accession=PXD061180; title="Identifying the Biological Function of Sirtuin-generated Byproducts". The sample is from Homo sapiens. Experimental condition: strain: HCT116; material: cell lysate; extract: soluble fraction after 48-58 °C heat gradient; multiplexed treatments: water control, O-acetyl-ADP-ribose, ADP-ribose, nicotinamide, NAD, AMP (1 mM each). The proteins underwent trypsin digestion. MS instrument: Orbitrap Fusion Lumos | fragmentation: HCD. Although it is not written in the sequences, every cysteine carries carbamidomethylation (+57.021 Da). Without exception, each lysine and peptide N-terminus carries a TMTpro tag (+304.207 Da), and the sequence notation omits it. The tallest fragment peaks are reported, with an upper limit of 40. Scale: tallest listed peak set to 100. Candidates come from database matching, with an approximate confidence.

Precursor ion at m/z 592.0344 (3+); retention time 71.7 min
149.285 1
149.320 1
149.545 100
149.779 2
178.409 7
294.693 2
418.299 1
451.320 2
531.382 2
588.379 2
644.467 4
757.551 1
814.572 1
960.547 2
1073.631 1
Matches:
1. LNVE[Dehydrated]FALIHK: 35%
Measured neutral mass: 1773.081 Da
Annotation: 294.693: y2++, 418.299: b1, 451.320: y1, 588.379: y2, 960.547: b6, 1073.631: b7